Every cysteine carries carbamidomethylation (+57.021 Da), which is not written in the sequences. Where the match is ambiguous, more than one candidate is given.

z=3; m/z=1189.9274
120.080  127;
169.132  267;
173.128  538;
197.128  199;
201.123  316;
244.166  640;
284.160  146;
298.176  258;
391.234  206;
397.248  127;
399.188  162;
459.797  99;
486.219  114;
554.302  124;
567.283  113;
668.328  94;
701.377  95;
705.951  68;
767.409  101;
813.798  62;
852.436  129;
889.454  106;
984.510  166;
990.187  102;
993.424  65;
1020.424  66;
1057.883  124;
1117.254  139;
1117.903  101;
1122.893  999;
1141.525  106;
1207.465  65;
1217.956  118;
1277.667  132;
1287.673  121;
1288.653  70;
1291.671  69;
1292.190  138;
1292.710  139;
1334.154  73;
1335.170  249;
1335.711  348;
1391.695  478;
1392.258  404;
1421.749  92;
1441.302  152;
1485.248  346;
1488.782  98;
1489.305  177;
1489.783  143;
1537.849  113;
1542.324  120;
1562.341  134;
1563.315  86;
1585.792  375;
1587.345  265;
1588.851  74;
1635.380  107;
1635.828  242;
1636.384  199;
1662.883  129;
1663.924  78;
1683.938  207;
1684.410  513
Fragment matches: 1122.89: y29^3, 244.17: y2, 173.13: a2, 1391.70: y23^2, 1585.79: y27^2, 201.12: b2, 298.18: b3, 1335.17: y22^2, 391.23: y3, 399.19: internal PVSD, 284.16: internal PVS, 120.08: F immonium, 397.25: b4, 554.30: y4, 486.22: internal EDQI, 701.38: y5, 668.33: b7-H2O
Assignment: SLPVSDSVLSGFEQRVQEAHLTEDQIFYFPK with an M+1 precursor
Assignment confidence: fairly confident
Mods: none | Monoisotopic mass: 3565.7729 Da | Backbone bonds with an ion: 9 of 30 | Species: Homo sapiens

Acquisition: Organism(s): Homo sapiens. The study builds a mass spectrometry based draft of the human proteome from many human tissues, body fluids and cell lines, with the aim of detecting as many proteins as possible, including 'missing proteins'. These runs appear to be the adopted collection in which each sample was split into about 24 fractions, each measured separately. The enzyme used for digestion was trypsin. The spectra were recorded with HCD fragmentation.